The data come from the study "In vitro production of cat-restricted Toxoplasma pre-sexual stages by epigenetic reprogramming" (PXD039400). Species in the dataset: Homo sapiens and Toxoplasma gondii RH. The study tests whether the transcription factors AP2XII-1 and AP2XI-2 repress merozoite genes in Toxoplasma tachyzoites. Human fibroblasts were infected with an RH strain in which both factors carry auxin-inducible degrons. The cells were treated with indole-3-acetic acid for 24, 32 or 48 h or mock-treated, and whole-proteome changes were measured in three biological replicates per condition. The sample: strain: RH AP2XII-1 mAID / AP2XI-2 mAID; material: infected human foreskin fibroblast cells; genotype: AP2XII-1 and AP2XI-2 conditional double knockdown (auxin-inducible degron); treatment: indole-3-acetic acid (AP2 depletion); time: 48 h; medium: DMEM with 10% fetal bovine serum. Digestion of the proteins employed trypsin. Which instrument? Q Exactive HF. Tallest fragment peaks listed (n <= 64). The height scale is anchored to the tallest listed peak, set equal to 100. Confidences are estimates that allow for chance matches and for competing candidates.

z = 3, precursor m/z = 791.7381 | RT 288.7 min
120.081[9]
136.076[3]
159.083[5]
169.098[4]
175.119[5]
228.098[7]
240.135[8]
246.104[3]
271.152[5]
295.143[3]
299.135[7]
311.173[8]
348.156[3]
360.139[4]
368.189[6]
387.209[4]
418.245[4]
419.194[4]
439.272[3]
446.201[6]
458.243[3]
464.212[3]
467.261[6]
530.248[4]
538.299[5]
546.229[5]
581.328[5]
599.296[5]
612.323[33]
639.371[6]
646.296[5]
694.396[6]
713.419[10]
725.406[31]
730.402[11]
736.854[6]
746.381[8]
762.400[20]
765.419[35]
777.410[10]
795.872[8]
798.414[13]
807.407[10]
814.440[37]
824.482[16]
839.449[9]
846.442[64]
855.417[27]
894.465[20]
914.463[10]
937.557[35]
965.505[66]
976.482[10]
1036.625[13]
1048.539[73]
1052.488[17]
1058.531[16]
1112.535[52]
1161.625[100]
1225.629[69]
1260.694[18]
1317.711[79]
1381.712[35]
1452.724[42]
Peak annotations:
120.081: imm(F)
136.076: imm(Y)
175.119: y(1)
228.098: b(3)-H2O
240.135: APA internal
246.104: b(3)
299.135: b(4)-H2O
311.173: APAA internal
368.189: PAAAG internal
418.245: y(3)
446.201: b(5)-H2O
464.212: b(5)
467.261: PAAAGV internal
694.396: y(5)
730.402: y(14)-CH4SO++
762.400: y(14)++
765.419: y(6)
814.440: y(16)-CH4SO++
846.442: y(16)++
894.465: y(7)
965.505: y(8)
1048.539: y(9)-CH4SO
1112.535: y(9)
1161.625: y(10)-CH4SO
1225.629: y(10)
1260.694: y(11)-CH4SO
1317.711: y(12)-CH4SO
1381.712: y(12)
1452.724: y(13)
Rank 1: TGSAFFAPAAAGVLM(+15.99)AEAYLKDR
Estimated confidence: near certain
Modified residues: oxidation on M15
Calculated mass: 2372.1835 Da
Precursor error: +3.8 ppm
Explained intensity: 69%
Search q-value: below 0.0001
Observed mass: 2372.192 Da
Order not shown by the fragments: T1-S3, A4-F5, F6-A7, P8-A9, G12-V13, Y19-L20, K21-D22